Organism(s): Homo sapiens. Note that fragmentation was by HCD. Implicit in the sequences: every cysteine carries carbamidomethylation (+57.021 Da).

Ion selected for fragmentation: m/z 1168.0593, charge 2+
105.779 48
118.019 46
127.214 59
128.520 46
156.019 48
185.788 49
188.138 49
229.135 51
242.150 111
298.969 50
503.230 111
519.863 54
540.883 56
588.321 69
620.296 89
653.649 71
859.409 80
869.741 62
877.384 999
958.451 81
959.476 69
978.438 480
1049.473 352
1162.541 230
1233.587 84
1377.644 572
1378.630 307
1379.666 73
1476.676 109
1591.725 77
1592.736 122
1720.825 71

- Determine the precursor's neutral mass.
  Mass (neutral) 2334.104 Da, computed as (m/z − 1.00728) × 2.

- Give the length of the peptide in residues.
  The peptide has 22 residues.

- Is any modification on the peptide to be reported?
  The answer is no.

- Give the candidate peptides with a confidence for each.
  IQCTLQDVGSALATPCSSAREA (prob. 99%)

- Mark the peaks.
  y8 877.384 | y14 1377.644 | y9 978.438 | y10 1049.473 | y11 1162.541 | y16 isotope 1592.736 | b2 242.150 | b4 503.230 | y6 620.296 | y12 1233.587 | b8 958.451 | b7 859.409 | y16 1591.725

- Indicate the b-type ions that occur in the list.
  b2, b4, b7 and b8.

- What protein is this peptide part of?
  Corrinoid adenosyltransferase MMAB (MMAB, Q96EY8), residues 117 to 138.